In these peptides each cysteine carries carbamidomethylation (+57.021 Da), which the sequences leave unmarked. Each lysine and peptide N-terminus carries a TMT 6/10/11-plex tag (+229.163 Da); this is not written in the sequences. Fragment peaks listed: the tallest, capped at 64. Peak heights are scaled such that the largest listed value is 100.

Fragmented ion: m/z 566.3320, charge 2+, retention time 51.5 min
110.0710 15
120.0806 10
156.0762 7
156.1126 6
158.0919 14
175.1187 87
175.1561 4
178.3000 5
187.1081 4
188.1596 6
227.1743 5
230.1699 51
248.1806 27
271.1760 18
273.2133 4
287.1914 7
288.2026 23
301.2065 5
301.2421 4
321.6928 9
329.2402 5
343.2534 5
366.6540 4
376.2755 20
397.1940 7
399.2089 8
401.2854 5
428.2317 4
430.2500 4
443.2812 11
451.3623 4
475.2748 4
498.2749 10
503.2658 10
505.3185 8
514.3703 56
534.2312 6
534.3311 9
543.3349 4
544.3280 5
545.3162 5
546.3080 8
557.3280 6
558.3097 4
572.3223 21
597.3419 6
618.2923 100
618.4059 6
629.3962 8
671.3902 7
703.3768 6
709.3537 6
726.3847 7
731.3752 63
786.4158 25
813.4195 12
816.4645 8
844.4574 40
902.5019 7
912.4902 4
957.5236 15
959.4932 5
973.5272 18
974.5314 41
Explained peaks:
ion	m/z
y1	175.1187
y2	288.2026
y3	401.2854
y4	514.3703
y5	629.3962
b1	287.1914
b3	503.2658
b4	618.2923
b5	731.3752
b6	844.4574
y1-NH3	158.0919
y2-NH3	271.1760
a3	475.2748
a5	703.3768
a6	816.4645
prec-H2O++	557.3280
LL internal	227.1743
whole tag	230.1699
Likeliest peptide: GSEDLLLR [0.98]
Elemental formula: C46[13C]4H87N12[15N]O16
Precursor error: -0.3 ppm
Bond coverage: 6 of 7
Looks chimeric with: VNEVDVSEVVHSR/3 at m/z 566.64, with y3 399.2089, b2 443.2812, y4 498.2749, b3 572.3223, y5 597.3419, b4 671.3902, y6 726.3847, b5 786.4158, y7 813.4195, y8 912.4902

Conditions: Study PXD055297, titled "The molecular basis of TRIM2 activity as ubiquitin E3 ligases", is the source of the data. Organisms in this study: Homo sapiens and Mus musculus. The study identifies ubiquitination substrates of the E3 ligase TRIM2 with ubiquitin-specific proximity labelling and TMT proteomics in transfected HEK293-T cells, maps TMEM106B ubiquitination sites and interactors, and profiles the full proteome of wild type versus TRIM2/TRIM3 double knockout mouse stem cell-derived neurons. Sample conditions: method: TMT isobaric labelling, high pH reversed-phase fractionation, nanoLC-MS/MS DDA; fraction: fraction 7. The proteins had been digested by trypsin. Fragmentation was done with HCD.